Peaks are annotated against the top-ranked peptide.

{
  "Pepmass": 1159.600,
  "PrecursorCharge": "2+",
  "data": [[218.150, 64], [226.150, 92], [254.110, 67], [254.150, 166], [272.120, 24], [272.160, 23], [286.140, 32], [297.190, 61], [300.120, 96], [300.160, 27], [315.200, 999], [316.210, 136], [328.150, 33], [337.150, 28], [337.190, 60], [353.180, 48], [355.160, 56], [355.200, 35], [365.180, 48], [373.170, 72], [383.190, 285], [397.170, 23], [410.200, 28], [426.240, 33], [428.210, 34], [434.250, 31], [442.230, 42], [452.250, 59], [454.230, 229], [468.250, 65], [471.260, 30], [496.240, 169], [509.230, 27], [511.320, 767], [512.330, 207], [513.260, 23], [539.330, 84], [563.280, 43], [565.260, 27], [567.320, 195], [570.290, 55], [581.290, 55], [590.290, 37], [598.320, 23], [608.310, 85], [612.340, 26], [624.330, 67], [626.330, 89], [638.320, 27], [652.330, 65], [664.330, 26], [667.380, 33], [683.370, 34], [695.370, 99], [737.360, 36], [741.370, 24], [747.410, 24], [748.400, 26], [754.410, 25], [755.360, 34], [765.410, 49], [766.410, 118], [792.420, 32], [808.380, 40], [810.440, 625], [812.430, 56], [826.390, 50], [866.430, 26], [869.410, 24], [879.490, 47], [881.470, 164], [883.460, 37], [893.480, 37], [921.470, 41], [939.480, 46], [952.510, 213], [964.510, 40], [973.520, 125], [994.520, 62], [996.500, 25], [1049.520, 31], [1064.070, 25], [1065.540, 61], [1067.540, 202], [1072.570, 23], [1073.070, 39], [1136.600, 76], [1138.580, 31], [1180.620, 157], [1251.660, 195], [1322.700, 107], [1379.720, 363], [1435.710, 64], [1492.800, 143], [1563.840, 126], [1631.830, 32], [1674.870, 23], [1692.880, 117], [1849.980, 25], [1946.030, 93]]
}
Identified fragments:
218.150 y2
315.200 y3
511.320 y5
810.440 y8
881.470 y9
952.510 y10
1180.620 y12
626.330 y13^2
1322.700 y14
1379.720 y15
1492.800 y16
1563.840 y17
1692.880 y18
1946.030 y21
973.520 y21^2
1072.570 y23^2
272.120 b3
373.170 b4
755.360 b8
826.390 b9
939.480 b10
996.500 b11
1067.540 b12
1138.580 b13
1251.660 b14
297.190 y3-H2O
695.370 y7-H2O
792.420 y8-H2O
1674.870 y18-H2O
964.510 y21-H2O^2
1064.070 y23-NH3^2
254.110 b3-H2O
355.160 b4-H2O
509.230 b6-H2O
608.310 b7-H2O
737.360 b8-H2O
808.380 b9-H2O
921.470 b10-H2O
1049.520 b12-H2O
254.150 internal PGV
286.140 internal SPT
300.120 internal PSD
353.180 internal PTPG
355.200 internal TPGV
383.190 internal SPTP
397.170 internal PSDP
452.250 internal PTPGV
454.230 internal PGVEA
496.240 internal PSDPV
581.290 internal PTPGVE
1073.070 y23^2 M+1
Peptide matches:
- SSPTPGVEALGAALDAAPSDPVPAK [99%]
Theoretical neutral mass: 2317.1802 Da | Stretches of unproven order: P5-V7, P18-D20, P21-V22, A24-K25

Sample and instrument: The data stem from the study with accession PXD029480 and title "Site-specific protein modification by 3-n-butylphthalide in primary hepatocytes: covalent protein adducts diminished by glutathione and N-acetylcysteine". The biological source of the sample is Rattus norvegicus. Digestion enzyme: trypsin. MS instrument: Q Exactive HF-X.